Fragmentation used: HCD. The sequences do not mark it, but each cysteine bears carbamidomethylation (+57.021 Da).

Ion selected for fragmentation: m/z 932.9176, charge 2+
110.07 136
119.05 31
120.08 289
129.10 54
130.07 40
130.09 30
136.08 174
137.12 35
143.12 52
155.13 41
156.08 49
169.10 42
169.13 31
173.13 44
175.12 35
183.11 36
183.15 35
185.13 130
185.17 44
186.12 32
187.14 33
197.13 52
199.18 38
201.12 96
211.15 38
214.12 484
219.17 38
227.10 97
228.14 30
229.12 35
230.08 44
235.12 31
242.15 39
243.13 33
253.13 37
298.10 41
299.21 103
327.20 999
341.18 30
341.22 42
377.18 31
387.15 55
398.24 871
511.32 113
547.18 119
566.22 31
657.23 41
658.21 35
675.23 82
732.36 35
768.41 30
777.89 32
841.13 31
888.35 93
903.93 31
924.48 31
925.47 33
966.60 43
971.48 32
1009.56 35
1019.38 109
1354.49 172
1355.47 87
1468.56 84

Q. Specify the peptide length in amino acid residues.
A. 16 residues in total.

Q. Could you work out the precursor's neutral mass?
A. M = (m/z − 1.00728) × 2 = 1863.821 Da.

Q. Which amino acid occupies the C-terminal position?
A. C (cysteine).

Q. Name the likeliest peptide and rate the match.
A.
  (carb)-GLLALGDYMNVQCHAC, 99%

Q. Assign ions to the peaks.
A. b3 = 327.20; b4 = 398.24; b2 = 214.12; Y immonium = 136.08; y11 = 1354.49; H immonium = 110.07; int(LA) = 185.13; y4 = 547.18; b5 = 511.32; y8 = 1019.38; a3 = 299.21; y7 = 888.35; y5 = 675.23; y3 = 387.15; int(CH) = 298.10; int(ALG) = 242.15; y5-NH3 = 658.21; a2 = 186.12; int(VQ) = 228.14

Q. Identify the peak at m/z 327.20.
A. m/z 327.20 is due to b3, that is, the first 3 residues (GLL), charge 1+.

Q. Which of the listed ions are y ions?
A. y3, y4, y5, y7, y8 and y11.